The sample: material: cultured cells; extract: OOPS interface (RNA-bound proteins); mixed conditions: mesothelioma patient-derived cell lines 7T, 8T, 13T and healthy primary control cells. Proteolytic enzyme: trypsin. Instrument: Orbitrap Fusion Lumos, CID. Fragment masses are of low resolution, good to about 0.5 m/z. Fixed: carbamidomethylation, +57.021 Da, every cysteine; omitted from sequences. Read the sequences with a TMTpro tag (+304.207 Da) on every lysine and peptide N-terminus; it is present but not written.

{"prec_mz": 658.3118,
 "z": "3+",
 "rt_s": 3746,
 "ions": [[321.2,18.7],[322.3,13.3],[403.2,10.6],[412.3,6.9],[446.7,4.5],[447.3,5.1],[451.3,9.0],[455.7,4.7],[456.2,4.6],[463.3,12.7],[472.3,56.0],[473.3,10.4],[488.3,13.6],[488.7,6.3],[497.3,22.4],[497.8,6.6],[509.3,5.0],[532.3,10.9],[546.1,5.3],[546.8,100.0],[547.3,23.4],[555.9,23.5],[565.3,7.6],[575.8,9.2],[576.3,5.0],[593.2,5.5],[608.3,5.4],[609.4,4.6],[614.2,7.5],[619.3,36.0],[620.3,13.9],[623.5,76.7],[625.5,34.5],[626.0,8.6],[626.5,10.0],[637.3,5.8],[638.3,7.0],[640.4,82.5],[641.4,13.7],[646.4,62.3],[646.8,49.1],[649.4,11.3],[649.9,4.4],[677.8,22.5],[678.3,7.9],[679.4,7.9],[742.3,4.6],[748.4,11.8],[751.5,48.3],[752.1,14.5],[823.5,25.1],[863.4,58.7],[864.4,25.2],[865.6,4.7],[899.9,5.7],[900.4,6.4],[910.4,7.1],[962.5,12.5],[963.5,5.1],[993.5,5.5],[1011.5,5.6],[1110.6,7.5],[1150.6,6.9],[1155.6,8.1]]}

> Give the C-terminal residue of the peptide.
Residue: arginine (R).

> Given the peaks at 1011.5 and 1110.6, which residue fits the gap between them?
The match is valine (V): gap 99.1, residue mass 99.1.

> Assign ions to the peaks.
472.3 y4 | 619.3 y5 | 748.4 y6 | 863.4 y7 | 962.5 y8 | 532.3 y9^2 | 1150.6 y10 | 575.8 y10^2 | 625.5 y11^2 | 637.3 b3 | 823.5 b5 | 910.4 b6 | 1011.5 b7 | 1110.6 b8 | 555.9 b8^2 | 677.8 b10^2 | 751.5 b11^2 | 899.9 b14^2 | 993.5 b7-18 | 497.3 b7-18^2 | 546.8 b8-18^2 | 473.3 y4 13C | 620.3 y5 13C | 864.4 y7 13C | 963.5 y8 13C

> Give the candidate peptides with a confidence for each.
- DCGSVSTVDEFPEAR, 99%

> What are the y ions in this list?
y4, y5, y6, y7, y8, y9, y10 and y11.

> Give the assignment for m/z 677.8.
Ion: b10^2. m/z: 677.8. Corresponds to the first 10 residues (DCGSVSTVDE), charge 2+.